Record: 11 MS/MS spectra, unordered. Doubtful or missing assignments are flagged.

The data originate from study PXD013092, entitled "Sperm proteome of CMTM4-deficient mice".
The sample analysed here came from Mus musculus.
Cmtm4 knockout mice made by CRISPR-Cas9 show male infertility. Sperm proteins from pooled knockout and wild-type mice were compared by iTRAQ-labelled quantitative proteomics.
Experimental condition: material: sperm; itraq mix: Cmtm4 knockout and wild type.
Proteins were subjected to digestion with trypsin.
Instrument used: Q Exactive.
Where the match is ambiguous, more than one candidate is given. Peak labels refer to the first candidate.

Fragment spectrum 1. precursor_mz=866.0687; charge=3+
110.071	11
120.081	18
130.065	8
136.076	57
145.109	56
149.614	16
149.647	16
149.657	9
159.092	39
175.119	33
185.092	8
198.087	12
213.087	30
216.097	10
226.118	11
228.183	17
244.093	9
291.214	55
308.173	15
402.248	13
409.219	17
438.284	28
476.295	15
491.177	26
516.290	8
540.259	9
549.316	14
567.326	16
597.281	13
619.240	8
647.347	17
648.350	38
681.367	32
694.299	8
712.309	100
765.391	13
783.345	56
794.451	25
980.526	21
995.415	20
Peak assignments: {"712.309": "b5", "136.076": "imm(Y)", "145.109": "intact tag", "783.345": "b6", "159.092": "imm(W)", "681.367": "y4", "213.087": "internal-PD", "438.284": "y2", "491.177": "internal-PDYD", "794.451": "y5", "980.526": "y6", "995.415": "b8", "120.081": "imm(F)", "409.219": "b2", "567.326": "y3", "308.173": "b1", "549.316": "y3-H2O", "402.248": "internal-EK(itraq4)", "597.281": "b4", "198.087": "internal-QS-H2O", "216.097": "internal-QS", "244.093": "internal-DQ", "540.259": "b3", "516.290": "internal-NEK(itraq4)", "185.092": "internal-PD-CO", "694.299": "b5-H2O"}
Ranked matches: {"(itraq4)-YTMGDAPDYDQSQWLNEK(itraq4)F": "high, 99%"}
Precursor mass error: +0.4 ppm | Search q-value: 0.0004 | Taxon: Mus musculus | Observed mass: 2595.184 Da

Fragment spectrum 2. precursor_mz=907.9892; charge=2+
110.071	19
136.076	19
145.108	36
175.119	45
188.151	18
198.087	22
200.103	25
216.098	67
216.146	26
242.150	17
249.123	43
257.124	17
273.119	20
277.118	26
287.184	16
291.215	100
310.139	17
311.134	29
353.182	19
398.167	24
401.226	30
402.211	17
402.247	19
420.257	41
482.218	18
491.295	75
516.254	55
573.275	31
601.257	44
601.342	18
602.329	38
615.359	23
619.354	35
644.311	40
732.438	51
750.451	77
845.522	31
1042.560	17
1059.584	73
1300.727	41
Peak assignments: {"750.451": "y6", "1059.584": "y9", "732.438": "y6-H2O", "175.119": "y1", "1300.727": "y12", "145.108": "intact tag", "619.354": "y5-H2O", "401.226": "b3", "216.146": "b1", "136.076": "imm(Y)", "188.151": "a1", "242.150": "internal-GAL", "310.139": "internal-PPD", "1042.560": "y9-NH3", "287.184": "b2"}
Ranked matches: {"(itraq4)-AANNGALPPDLSYIVR": "medium, 70%"}
Observed mass: 1813.964 Da

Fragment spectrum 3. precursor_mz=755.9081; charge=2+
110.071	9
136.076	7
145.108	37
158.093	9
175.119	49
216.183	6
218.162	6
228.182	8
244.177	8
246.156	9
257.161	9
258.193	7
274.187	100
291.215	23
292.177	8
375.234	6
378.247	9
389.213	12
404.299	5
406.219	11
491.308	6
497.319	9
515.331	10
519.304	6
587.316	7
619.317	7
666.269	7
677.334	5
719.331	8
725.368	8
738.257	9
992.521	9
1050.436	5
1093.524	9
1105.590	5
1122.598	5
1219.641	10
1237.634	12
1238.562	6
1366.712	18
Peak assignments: {"274.187": "y2", "175.119": "y1", "145.108": "intact tag", "389.213": "y3", "1237.634": "b8", "406.219": "b2", "1219.641": "y9", "158.093": "y1-NH3", "992.521": "y7", "257.161": "y2-NH3", "292.177": "b1", "619.317": "b8²⁺", "519.304": "b3", "491.308": "a3", "1122.598": "b7", "1105.590": "y8"}
Ranked matches: {"(itraq4)-FNLSK(itraq4)EDDVR": "high, 99%"}
Precursor mass error: -1.0 ppm | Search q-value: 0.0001 | Taxon: Mus musculus | Observed mass: 1509.802 Da

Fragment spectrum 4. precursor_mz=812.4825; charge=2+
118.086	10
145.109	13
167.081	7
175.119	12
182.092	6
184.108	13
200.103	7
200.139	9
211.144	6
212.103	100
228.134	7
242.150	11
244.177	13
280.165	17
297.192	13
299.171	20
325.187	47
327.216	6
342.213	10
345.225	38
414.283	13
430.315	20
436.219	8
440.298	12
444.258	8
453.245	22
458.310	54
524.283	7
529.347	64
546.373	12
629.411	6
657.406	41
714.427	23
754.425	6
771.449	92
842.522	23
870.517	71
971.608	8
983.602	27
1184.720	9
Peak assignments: {"212.103": "internal-PN", "771.449": "b7", "870.517": "b8", "529.347": "b4", "458.310": "b3", "325.187": "internal-LPN", "657.406": "b5", "345.225": "b2", "983.602": "b9", "714.427": "b6", "842.522": "a8", "453.245": "internal-PNIQ", "299.171": "y3-H2O", "430.315": "a3", "145.109": "intact tag", "244.177": "b1", "184.108": "internal-PN-CO", "440.298": "b3-H2O", "242.150": "internal-IQ", "118.086": "y1", "200.139": "internal-NI-CO", "200.103": "internal-AQ", "228.134": "internal-NI", "524.283": "internal-PNIQA", "327.216": "b2-H2O", "629.411": "a5", "754.425": "b7-NH3", "211.144": "internal-LP"}
Ranked matches: {"(itraq4)-VTIAQGGVLPNIQAV": "high, 99%"}
Precursor mass error: +1.7 ppm | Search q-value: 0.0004 | Observed mass: 1622.950 Da

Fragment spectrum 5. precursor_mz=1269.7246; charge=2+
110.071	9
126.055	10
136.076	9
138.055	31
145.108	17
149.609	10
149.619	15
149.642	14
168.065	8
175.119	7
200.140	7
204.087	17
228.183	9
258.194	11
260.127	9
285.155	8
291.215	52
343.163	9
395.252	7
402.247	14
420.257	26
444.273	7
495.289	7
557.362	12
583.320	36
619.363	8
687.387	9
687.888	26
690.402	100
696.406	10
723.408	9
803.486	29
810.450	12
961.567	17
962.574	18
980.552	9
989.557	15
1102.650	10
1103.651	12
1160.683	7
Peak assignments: {"690.402": "b4", "291.215": "y1", "583.320": "y3", "803.486": "b5", "420.257": "y2", "687.888": "b10²⁺ iso1", "962.574": "a6 iso1", "961.567": "a6", "145.108": "intact tag", "989.557": "b6", "402.247": "y2-H2O", "810.450": "y5", "557.362": "b3-H2O", "1103.651": "b7 iso1", "696.406": "y4", "1102.650": "b7", "687.387": "b10²⁺", "136.076": "imm(Y)", "980.552": "y7", "343.163": "internal-GVDA", "285.155": "internal-GLN"}
Ranked matches: {"(itraq4)-K(itraq4)GTDLWLGVDALGLNIYEK(itraq4) selected as M+1": "high, 99%"}
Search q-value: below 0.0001 | Taxon: Mus musculus | Observed mass: 2537.435 Da (M+1 peak)

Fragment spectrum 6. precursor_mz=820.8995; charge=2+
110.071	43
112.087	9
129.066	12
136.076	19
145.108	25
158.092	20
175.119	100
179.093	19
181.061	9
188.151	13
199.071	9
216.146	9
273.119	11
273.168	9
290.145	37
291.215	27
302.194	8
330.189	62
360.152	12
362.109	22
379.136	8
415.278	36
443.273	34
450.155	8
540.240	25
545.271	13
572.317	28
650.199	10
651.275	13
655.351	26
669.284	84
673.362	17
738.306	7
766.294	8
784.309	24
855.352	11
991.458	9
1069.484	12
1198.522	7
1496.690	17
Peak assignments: {"175.119": "y1", "669.284": "y5", "330.189": "b3", "290.145": "y2", "415.278": "a4", "443.273": "b4", "572.317": "b5", "655.351": "b6-H2O", "540.240": "y4", "145.108": "intact tag", "784.309": "y6", "158.092": "y1-NH3", "136.076": "imm(Y)", "673.362": "b6", "188.151": "a1", "651.275": "y5-H2O", "360.152": "y3-NH3", "1069.484": "y9", "855.352": "y7", "273.119": "y2-NH3", "273.168": "b2", "216.146": "b1", "112.087": "imm(R-NH3)", "766.294": "y6-H2O", "302.194": "a3", "1198.522": "y10"}
Ranked matches: {"(itraq4)-AGGIETIAN(deam)EYSDR": "high, 99%"}
Precursor mass error: +2.0 ppm | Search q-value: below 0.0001 | Taxon: Mus musculus | Observed mass: 1639.784 Da

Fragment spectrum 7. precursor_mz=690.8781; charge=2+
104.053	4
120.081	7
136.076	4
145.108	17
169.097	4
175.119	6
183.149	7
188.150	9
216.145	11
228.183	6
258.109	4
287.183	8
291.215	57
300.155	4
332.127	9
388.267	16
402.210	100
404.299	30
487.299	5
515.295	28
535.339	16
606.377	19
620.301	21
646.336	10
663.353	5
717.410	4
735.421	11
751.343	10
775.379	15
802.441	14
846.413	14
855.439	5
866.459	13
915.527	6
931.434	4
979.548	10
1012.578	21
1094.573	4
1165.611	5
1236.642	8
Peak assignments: {"402.210": "b3", "291.215": "y1", "404.299": "y2", "515.295": "b4", "606.377": "y4", "145.108": "intact tag", "535.339": "y3", "775.379": "b6", "846.413": "b7", "866.459": "y6", "216.145": "b1", "735.421": "y5", "979.548": "y7", "646.336": "b5", "332.127": "internal-MEA", "188.150": "a1", "287.183": "b2", "1165.611": "y9", "487.299": "a4", "1094.573": "y8", "717.410": "y5-H2O", "104.053": "imm(M)", "300.155": "internal-ADI"}
Ranked matches: {"(itraq4)-AADIMEAMLK(itraq4)": "high, 99%"}
Precursor mass error: +1.5 ppm | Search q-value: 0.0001 | Observed mass: 1379.742 Da

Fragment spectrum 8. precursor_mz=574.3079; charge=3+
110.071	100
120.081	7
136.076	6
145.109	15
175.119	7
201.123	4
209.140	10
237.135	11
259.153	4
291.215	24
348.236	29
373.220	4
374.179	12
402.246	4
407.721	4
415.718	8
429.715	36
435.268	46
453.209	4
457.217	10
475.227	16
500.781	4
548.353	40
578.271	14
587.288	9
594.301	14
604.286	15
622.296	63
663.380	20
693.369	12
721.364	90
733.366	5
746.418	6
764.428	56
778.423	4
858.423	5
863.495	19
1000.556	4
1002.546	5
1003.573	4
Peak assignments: {"110.071": "imm(H)", "721.364": "b5", "622.296": "b4", "764.428": "y6", "435.268": "y3", "548.353": "y4", "429.715": "b6²⁺", "348.236": "y2", "291.215": "y1", "663.380": "y5", "863.495": "y7", "475.227": "b3", "604.286": "b4-H2O", "145.109": "intact tag", "594.301": "a4", "374.179": "b2", "693.369": "a5", "237.135": "internal-VH", "457.217": "b3-H2O", "209.140": "internal-VH-CO", "587.288": "b9²⁺", "120.081": "imm(F)", "746.418": "y6-H2O", "858.423": "b6", "201.123": "internal-VT", "1000.556": "y8", "453.209": "internal-HVTD", "500.781": "y8²⁺", "259.153": "b1"}
Ranked matches: {"(itraq4)-NDTFVHVTDLSGK(itraq4)": "high, 99%"}
Precursor mass error: -1.0 ppm | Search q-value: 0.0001 | Taxon: Mus musculus | Observed mass: 1719.902 Da

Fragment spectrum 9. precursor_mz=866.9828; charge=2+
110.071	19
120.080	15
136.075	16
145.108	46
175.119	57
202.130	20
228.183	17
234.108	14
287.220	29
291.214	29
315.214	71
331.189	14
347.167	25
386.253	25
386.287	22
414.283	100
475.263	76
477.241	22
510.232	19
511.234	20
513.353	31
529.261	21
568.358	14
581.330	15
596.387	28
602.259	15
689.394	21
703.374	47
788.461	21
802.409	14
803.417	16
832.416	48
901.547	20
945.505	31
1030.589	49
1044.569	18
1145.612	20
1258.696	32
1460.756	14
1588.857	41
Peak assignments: {"475.263": "b3", "175.119": "y1", "1030.589": "y10", "832.416": "b6", "703.374": "b5", "145.108": "intact tag", "1258.696": "y12", "945.505": "b7", "477.241": "y5", "788.461": "y8", "689.394": "y7", "901.547": "y9", "1145.612": "y11", "1044.569": "b8", "1460.756": "y14"}
Ranked matches: {"(itraq4)-KSDIDEIVLVGGSTR": "low, 55%", "K(itraq4)SDIDEIVLVGGSTR": "low, 40%"}
Taxon: Mus musculus | Observed mass: 1731.951 Da

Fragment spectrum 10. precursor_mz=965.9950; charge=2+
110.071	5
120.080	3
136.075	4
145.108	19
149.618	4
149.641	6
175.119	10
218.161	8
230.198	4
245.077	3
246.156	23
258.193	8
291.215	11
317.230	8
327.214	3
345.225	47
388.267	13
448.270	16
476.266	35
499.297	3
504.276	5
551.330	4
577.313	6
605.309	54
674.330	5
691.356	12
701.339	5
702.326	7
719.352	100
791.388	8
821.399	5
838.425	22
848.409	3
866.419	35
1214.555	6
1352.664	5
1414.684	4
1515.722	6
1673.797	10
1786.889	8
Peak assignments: {"345.225": "b2", "145.108": "intact tag", "388.267": "a3", "291.215": "y1", "1673.797": "y13", "317.230": "a2", "258.193": "b1", "1515.722": "y11", "1214.555": "y8", "1414.684": "y10", "136.075": "imm(Y)", "230.198": "a1", "551.330": "y3", "499.297": "b4-H2O", "327.214": "b2-H2O", "120.080": "imm(F)"}
Ranked matches: {"(itraq4)-ISATSIFFESMPYK(itraq4) plus a sodium ion in place of a proton (+21.982 Da), site not determined": "fairly high, 85%"}
Observed mass: 1929.975 Da

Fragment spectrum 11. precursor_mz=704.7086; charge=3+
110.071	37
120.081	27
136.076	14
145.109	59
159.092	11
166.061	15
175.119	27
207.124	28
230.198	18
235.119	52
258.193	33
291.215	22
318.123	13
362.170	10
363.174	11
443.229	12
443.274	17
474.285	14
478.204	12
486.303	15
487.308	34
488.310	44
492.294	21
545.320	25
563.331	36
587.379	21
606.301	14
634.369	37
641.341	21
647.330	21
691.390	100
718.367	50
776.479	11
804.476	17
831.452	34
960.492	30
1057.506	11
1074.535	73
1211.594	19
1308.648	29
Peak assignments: {"691.390": "b6", "1074.535": "y9", "145.109": "intact tag", "235.119": "internal-PH", "718.367": "y6", "110.071": "imm(H)", "634.369": "b5", "563.331": "b4", "831.452": "y7", "258.193": "b1", "960.492": "y8", "1308.648": "y11", "207.124": "internal-PH-CO", "175.119": "y1", "120.081": "imm(F)", "545.320": "b4-H2O", "492.294": "b3", "641.341": "b11²⁺", "647.330": "y5", "1211.594": "y10", "230.198": "a1", "804.476": "b7", "606.301": "y10²⁺", "474.285": "b3-H2O", "318.123": "y2-NH3", "478.204": "internal-PHNE", "1057.506": "y9-NH3", "776.479": "a7"}
Ranked matches: {"(itraq4)-IFSAAGLPHNEIAAQIC(cam)R": "high, 99%"}
Precursor mass error: -1.3 ppm | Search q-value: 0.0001 | Observed mass: 2111.104 Da